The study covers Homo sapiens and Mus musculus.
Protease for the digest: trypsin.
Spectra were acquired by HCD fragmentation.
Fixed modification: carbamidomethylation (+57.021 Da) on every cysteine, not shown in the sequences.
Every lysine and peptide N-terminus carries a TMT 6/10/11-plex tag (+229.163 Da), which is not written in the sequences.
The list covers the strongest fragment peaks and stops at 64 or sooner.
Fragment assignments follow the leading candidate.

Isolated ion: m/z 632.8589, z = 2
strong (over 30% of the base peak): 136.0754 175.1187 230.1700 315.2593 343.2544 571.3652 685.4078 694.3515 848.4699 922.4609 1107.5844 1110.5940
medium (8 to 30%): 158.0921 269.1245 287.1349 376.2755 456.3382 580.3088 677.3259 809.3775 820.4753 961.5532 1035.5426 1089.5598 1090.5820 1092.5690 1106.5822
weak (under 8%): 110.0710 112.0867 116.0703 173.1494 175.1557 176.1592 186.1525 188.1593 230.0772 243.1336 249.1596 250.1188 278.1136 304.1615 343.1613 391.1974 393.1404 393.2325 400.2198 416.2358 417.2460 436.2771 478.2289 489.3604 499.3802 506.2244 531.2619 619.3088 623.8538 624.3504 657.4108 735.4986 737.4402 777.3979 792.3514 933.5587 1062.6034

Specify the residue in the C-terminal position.
R = arginine.

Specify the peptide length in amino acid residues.
Residues: 8.

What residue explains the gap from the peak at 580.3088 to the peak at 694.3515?
The step is 114.0427; asparagine (N) has residue mass 114.0429 and matches it.

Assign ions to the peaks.
mz,ion
175.1187,y1
304.1615,y2
417.2460,y3
580.3088,y4
694.3515,y5
809.3775,y6
922.4609,y7
343.2544,b1
456.3382,b2
571.3652,b3
685.4078,b4
848.4699,b5
961.5532,b6
158.0921,y1-NH3
287.1349,y2-NH3
400.2198,y3-NH3
677.3259,y5-NH3
792.3514,y6-NH3
315.2593,a1
657.4108,a4
820.4753,a5
933.5587,a6
623.8538,precursor-H2O²⁺
624.3504,precursor-NH3²⁺
230.0772,int(DN)
243.1336,int(IE)
250.1188,int(NY-CO)
278.1136,int(NY)
343.1613,int(LDN)
391.1974,int(NYI)
393.1404,int(DNY)
506.2244,int(LDNY)
112.0867,Imm-R-NH3
136.0754,Imm-Y
230.1700,cleaved tag

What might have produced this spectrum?
ILDNYIER
Chance of being right: 99%

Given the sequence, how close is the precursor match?
The deviation from the calculated m/z of 632.8586 is +0.5 ppm.

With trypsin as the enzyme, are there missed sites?
There are none.

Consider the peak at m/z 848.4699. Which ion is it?
The ion b5 accounts for m/z 848.4699: the first 5 residues (ILDNY), charge 1+.

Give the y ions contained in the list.
y1, y2, y3, y4, y5, y6 and y7.